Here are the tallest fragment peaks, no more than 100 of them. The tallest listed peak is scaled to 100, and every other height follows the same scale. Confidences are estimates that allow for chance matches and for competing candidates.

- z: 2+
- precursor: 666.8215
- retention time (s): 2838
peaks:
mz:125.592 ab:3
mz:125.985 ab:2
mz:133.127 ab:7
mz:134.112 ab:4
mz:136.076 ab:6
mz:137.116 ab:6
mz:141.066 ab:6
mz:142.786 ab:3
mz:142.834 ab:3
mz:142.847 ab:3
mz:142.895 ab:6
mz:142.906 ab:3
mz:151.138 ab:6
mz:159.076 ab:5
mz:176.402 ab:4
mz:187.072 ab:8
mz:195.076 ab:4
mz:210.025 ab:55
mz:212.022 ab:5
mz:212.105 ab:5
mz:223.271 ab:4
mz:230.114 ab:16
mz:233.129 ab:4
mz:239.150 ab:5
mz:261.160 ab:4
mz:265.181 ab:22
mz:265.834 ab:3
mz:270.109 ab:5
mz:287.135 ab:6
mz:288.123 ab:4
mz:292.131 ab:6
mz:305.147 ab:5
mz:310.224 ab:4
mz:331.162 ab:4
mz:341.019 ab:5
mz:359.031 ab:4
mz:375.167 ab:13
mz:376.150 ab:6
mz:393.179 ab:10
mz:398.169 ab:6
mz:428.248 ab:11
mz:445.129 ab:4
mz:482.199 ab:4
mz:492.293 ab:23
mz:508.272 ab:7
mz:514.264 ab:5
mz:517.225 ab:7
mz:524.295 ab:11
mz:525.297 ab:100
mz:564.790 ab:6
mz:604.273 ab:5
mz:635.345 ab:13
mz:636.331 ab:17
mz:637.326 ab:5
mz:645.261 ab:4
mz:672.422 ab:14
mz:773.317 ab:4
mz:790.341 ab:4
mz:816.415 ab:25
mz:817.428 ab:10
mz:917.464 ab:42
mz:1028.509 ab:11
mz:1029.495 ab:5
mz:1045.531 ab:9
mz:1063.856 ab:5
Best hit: ADTQTYQPYNK[Label:2H(4)] (0.99)
Formula: C58H81[2H]4N15O21
Calculated monoisotopic mass: 1331.6296 Da
Precursor error: -0.8 ppm
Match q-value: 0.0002
Interpreted peaks: 151.138 y1, 265.181 y2, 428.248 y3, 525.297 y4, 816.415 y6, 917.464 y7, 1045.531 y8, 187.072 b2, 288.123 b3, 517.225 b5, 133.127 y1-H2O, 134.112 y1-NH3, 508.272 y4-NH3, 636.331 y5-NH3, 1028.509 y8-NH3, 514.264 y8-H2O^2, 564.790 y9-H2O^2, 270.109 b3-H2O, 398.169 b4-H2O, 790.341 b7-H2O, 159.076 a2, 212.105 internal TQ-H2O, 230.114 internal TQ, 292.131 internal YQ, 331.162 internal TQT, 375.167 internal PYN, 393.179 internal QTY, 136.076 immonium Y

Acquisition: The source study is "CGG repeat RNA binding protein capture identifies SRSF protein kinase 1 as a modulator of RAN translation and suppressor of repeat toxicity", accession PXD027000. Material from Homo sapiens was analysed. Proteolysis: trypsin. Instrument: Orbitrap Fusion, HCD.